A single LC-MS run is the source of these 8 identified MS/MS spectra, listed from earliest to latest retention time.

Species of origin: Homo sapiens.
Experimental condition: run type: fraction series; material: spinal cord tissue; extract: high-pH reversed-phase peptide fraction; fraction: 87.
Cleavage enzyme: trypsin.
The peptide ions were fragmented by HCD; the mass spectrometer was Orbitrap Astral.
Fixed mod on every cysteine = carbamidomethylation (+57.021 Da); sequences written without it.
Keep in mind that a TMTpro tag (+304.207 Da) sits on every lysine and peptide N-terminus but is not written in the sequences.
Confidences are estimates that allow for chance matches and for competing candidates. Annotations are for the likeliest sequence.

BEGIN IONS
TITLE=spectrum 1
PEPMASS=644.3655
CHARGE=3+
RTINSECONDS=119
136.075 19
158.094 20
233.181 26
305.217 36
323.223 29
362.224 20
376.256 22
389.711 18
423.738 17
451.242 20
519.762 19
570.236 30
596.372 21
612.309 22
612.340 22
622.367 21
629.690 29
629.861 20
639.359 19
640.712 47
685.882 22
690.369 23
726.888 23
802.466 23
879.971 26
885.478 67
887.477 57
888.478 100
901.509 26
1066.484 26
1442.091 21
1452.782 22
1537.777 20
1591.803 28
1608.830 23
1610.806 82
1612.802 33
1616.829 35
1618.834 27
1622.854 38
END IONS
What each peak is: 802.466: y4+, 685.882: y9++, 376.256: b1+ +A, 690.369: b4+ +GQE, 423.738: b5++ +R, 596.372: y2-H2O+, 136.075: immonium Y
Top hit: AGQERPSVTSYK (90%)
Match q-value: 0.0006 | Protein match: Anaphase-promoting complex subunit 7 (ANAPC7, Q9UJX3) | Protein positions: 148-159 | Taxon: Homo sapiens | Neutral mass: 1930.075 Da

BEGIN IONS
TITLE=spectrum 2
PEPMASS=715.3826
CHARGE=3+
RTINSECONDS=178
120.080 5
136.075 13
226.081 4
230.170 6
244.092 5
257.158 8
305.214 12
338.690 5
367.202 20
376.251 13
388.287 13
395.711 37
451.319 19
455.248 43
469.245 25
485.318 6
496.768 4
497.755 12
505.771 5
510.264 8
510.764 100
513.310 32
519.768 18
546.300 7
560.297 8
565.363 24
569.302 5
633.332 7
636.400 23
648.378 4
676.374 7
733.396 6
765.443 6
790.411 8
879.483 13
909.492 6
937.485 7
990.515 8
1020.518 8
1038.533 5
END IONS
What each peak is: 451.319: y1+ +K, 565.363: y2+ +N, 636.400: y3+ +A, 765.443: y4+ +E, 879.483: y5+ +N, 376.251: b1+ +A, 513.310: b2+ +H, 257.158: b2++, 676.374: b3+ +Y, 338.690: b3++, 733.396: b4+ +G, 367.202: b4++, 790.411: b5+ +G, 395.711: b5++, 937.485: b6+ +F, 469.245: b6++, 1038.533: b7+ +T, 519.768: b7++, 569.302: b8++ +V, 633.332: b9++ +Q, 990.515: y6-NH3+, 1020.518: b7-H2O+, 510.764: b7-H2O++, 560.297: b8-H2O++, 485.318: a2+, 648.378: a3+, 909.492: a6+, 226.081: internal NE-H2O, 244.092: internal NE, 120.080: immonium F, 136.075: immonium Y, 305.214: tag ion
Top hit: AHYGGFTVQNEANK (99%)
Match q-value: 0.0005 | Protein match: Fibrinogen beta chain (FGB, P02675) | Protein positions: 354-367 | Taxon: Homo sapiens | Neutral mass: 2143.126 Da

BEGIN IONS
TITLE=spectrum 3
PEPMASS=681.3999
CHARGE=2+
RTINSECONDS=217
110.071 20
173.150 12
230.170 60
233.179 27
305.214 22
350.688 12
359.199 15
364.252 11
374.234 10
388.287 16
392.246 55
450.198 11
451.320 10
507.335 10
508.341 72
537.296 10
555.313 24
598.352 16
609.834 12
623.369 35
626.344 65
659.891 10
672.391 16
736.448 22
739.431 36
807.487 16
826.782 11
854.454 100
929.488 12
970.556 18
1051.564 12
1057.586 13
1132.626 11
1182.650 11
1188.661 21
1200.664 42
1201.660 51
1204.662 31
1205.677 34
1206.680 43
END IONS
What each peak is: 451.320: y1+ +K, 508.341: y2+ +G, 623.369: y3+ +D, 736.448: y4+ +L, 807.487: y5+ +A, 970.556: y6+ +Y, 392.246: b1+ +S, 555.313: b2+ +Y, 626.344: b3+ +A, 739.431: b4+ +L, 854.454: b5+ +D, 537.296: b2-H2O+, 364.252: a1+, 598.352: a3+, 672.391: parent-H2O++, 305.214: tag ion
Top hit: SYALDGK (99%)
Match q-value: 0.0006 | Protein match: Regulator of microtubule dynamics protein 3 (RMDN3, Q96TC7) | Protein positions: 299-305 | Taxon: Homo sapiens | Neutral mass: 1360.785 Da

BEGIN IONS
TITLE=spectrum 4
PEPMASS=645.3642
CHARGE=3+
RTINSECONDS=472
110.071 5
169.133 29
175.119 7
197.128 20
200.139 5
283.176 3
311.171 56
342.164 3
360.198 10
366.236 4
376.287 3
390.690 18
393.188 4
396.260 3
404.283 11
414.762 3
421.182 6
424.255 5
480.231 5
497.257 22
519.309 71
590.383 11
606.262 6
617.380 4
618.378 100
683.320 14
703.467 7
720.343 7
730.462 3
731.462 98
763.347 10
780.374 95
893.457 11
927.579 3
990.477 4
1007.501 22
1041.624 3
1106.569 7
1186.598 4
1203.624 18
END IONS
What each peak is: 175.119: y1+ +R, 360.198: y3+ +GQ, 497.257: y4+ +H, 683.320: y6+ +GE, 342.164: y6++, 780.374: y7+ +P, 390.690: y7++, 893.457: y8+ +L, 1007.501: y9+ +N, 1106.569: y10+ +V, 1203.624: y11+ +P, 404.283: b1+ +V, 519.309: b2+ +D, 618.378: b3+ +V, 731.462: b4+ +I, 927.579: b6+ +PV, 1041.624: b7+ +N, 480.231: y4-NH3+, 763.347: y7-NH3+, 990.477: y9-NH3+, 1186.598: y11-NH3+, 376.287: a1+, 590.383: a3+, 703.467: a4+, 169.133: internal PV-CO, 197.128: internal PV, 311.171: internal PVN, 421.182: internal PGEH, 424.255: internal IPVN, 606.262: internal PGEHGQ, 110.071: immonium H
Top hit: VDVIPVNLPGEHGQR (99%)
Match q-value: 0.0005 | Protein match: Fibronectin (FN1, P02751) | Protein positions: 939-953 | Taxon: Homo sapiens | Neutral mass: 1933.071 Da

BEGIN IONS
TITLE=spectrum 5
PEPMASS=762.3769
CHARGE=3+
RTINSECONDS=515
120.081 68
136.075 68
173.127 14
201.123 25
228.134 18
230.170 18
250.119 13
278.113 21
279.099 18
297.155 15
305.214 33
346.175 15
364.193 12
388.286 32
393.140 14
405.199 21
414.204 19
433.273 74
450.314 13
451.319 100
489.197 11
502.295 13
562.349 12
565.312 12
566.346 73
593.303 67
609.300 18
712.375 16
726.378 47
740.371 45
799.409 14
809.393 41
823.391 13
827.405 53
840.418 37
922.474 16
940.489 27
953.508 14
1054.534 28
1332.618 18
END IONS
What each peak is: 451.319: y1+ +K, 566.346: y2+ +D, 726.378: y3+ +C, 840.418: y4+ +N, 953.508: y5+ +L, 433.273: b1+ +Q, 593.303: b2+ +C, 740.371: b3+ +F, 827.405: b4+ +S, 940.489: b5+ +L, 1054.534: b6+ +N, 1332.618: b8+ +YD, 823.391: y4-NH3+, 809.393: b4-H2O+, 922.474: b5-H2O+, 565.312: a2+, 712.375: a3+, 799.409: a4+, 173.127: internal SL-CO, 201.123: internal SL, 228.134: internal LN, 250.119: internal NY-CO, 278.113: internal NY, 279.099: internal YD, 393.140: internal NYD, 120.081: immonium F, 136.075: immonium Y, 305.214: tag ion
Top hit: QCFSLNYDLNCDK (99%)
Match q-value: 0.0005 | Protein match: Mitofusin-2 (MFN2, O95140) | Protein positions: 520-532 | Taxon: Homo sapiens | Neutral mass: 2284.109 Da

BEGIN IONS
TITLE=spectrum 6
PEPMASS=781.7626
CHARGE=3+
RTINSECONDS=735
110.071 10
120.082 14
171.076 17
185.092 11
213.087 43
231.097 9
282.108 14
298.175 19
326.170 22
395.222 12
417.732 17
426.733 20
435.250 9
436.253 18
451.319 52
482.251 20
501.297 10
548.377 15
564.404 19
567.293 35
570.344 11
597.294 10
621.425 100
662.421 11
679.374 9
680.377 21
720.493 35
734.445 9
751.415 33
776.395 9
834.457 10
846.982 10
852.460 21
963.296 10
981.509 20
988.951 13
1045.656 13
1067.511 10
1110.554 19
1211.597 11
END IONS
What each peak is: 451.319: y1+ +K, 564.404: y2+ +I, 621.425: y3+ +G, 720.493: y4+ +V, 1045.656: y7+ +PDL, 436.253: b1+ +M, 567.293: b2+ +M, 680.377: b3+ +L, 751.415: b4+ +A, 852.460: b5+ +T, 981.509: b6+ +E, 1110.554: b7+ +E, 1211.597: b8+ +T, 834.457: b5-H2O+, 185.092: internal SP, 213.087: internal PD, 231.097: internal TE, 326.170: internal PDL
Top hit: MMLATEETSPDLVGIK (99%)
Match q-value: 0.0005 | Protein match: Dystonin (DST, Q03001) | Protein positions: 5237-5252 | Taxon: Homo sapiens | Neutral mass: 2342.266 Da

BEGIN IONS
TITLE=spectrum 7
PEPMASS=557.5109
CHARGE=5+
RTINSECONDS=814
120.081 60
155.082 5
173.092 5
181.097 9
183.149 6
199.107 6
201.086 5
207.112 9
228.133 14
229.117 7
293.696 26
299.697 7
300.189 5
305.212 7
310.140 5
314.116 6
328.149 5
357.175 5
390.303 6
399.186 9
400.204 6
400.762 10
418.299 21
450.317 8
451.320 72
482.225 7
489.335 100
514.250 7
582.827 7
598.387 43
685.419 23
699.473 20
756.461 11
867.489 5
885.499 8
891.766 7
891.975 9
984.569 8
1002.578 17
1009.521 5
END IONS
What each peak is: 451.320: y1+ +K, 598.387: y2+ +F, 299.697: y2++, 685.419: y3+ +S, 756.461: y4+ +A, 885.499: y5+ +E, 984.569: y6+ +V, 418.299: b1+ +L, 489.335: b2+ +A, 699.473: b4+ +PI, 1002.578: b7+ +TSD, 867.489: y5-H2O+, 390.303: a1+, 155.082: internal AT-H2O, 173.092: internal AT, 181.097: internal PT-H2O, 199.107: internal PT, 201.086: internal EA, 228.133: internal AVG, 229.117: internal VE, 310.140: internal PTE-H2O, 328.149: internal PTE, 357.175: internal GAVE, 399.186: internal PTEA, 514.250: internal PITSD, 120.081: immonium F, 305.212: tag ion
Top hit: LAPITSDPTEATAVGAVEASFK (90%)
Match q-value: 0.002 | Protein match: Pyruvate kinase PKM (PKM, P14618) | Protein positions: 401-422 | Taxon: Homo sapiens | Neutral mass: 2782.518 Da

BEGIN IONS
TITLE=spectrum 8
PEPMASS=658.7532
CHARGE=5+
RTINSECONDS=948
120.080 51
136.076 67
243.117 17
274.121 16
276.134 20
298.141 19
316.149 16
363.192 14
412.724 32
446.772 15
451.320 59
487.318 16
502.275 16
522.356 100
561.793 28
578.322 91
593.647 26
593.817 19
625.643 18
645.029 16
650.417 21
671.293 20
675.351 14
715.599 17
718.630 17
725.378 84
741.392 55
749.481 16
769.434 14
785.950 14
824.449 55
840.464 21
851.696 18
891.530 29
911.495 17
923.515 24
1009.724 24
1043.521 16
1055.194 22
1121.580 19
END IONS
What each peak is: 451.320: y1+ +K, 522.356: y2+ +A, 650.417: y3+ +Q, 891.530: y6+ +GPS, 725.378: b4+, 824.449: b5+ +V, 923.515: b6+ +V, 502.275: y7-NH3++, 1121.580: b8-H2O+, 276.134: internal GFA, 298.141: internal VES-H2O, 316.149: internal VES, 120.080: immonium F
Top hit: SADFVVESIGSEVGSLGFAIEGPSQAK (90%)
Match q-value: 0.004 | Protein match: Filamin-B (FLNB, O75369) | Protein positions: 567-593 | Taxon: Homo sapiens | Neutral mass: 3288.730 Da